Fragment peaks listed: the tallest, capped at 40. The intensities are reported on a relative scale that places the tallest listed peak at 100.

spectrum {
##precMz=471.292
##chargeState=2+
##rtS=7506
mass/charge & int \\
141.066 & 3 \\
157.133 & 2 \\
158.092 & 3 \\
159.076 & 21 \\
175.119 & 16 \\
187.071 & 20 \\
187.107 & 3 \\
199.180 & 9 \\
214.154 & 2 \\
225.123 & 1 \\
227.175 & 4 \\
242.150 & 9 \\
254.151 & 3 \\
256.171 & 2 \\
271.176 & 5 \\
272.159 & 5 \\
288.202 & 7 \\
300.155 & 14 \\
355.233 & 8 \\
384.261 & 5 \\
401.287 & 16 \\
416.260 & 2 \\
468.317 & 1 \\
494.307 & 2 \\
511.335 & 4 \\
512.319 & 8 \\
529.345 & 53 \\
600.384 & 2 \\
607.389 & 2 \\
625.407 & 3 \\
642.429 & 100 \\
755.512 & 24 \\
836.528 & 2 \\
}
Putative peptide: DAILQLLR
Confidence: 0.99
Modifications: none | Elemental formula: C42H76N12O12 | Explained intensity: 94% | Organism: Bdellovibrio bacteriovorus | Measured neutral mass: 940.569 Da
Fragment annotation: 642.429 y5, 529.345 y4, 755.512 y6, 159.076 a2, 187.071 b2, 175.119 y1, 401.287 y3, 300.155 b3, 242.150 internal-LQ, 199.180 internal-IL-CO, 355.233 internal-ILQ, 512.319 y4-NH3, 288.202 y2, 271.176 y2-NH3, 272.159 a3, 384.261 y3-NH3, 511.335 y4-H2O, 227.175 internal-IL, 625.407 y5-NH3, 158.092 y1-NH3, 214.154 internal-LQ-CO, 468.317 internal-ILQL

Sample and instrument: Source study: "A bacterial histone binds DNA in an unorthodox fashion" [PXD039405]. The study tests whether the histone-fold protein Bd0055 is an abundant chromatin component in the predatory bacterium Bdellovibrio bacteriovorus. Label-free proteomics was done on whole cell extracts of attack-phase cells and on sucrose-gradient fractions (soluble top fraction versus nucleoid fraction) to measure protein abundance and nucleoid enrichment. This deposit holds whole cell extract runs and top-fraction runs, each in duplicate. Recorded for this sample: organism: Bdellovibrio bacteriovorus; material: cells; extract: whole cell extract; method: Q Exactive, HCD, 120 min gradient. The sample was digested using trypsin. Tandem mass spectra were obtained by HCD.